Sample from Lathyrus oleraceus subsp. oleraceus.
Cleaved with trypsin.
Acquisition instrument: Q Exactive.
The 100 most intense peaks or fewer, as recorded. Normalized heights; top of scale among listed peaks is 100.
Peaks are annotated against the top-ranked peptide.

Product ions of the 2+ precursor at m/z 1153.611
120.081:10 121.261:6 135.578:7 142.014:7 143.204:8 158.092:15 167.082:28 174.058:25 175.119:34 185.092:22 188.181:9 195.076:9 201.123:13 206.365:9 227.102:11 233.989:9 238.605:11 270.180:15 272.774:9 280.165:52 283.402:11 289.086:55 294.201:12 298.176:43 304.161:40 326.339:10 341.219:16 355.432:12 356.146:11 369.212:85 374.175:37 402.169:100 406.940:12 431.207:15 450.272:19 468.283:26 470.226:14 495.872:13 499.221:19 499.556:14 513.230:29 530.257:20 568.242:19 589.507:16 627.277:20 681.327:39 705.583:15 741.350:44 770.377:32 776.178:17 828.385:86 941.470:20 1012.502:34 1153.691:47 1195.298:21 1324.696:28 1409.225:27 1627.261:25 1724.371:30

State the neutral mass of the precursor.
It is 2305.207 Da, since (m/z − 1.00728) × 2 gives that value.

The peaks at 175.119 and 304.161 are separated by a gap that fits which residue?
Spacing 129.042 -> glutamate (E), residue mass 129.043.

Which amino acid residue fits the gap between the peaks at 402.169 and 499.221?
For a gap of 97.052, the match is proline (P), with residue mass 97.053.

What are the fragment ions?
* 158.092 = y1-NH3
* 167.082 = int PS-H2O
* 174.058 = b1
* 175.119 = y1
* 185.092 = int PS
* 201.123 = int SL
* 227.102 = int PE
* 280.165 = int LPS-H2O
* 289.086 = b2
* 298.176 = int LPS
* 304.161 = y2
* 356.146 = int PEE
* 369.212 = int PSLA
* 374.175 = a3
* 402.169 = b3
* 468.283 = int PSLAV
* 499.221 = b4
* 513.230 = y4-NH3
* 530.257 = y4
* 568.242 = b5-H2O
* 627.277 = y5-NH3
* 681.327 = b6-H2O
* 741.350 = y6
* 770.377 = b7
* 828.385 = y7
* 941.470 = y8
* 1012.502 = y9
* 1324.696 = y12

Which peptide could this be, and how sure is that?
  (ac)-MDLPSLAVILQAALSPNPEER, 0.99

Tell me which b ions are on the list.
b1, b2, b3, b4 and b7.

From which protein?
Secondary alcohol dehydrogenase (SADH2) (KIW84_035731, A0A9D5B2S5, Pisum sativum), residues 1 to 21.

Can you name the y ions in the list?
y1, y2, y4, y6, y7, y8, y9 and y12.

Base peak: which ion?
Ion b3 is the peak at m/z 402.169: the first 3 residues (MDL), charge 1+.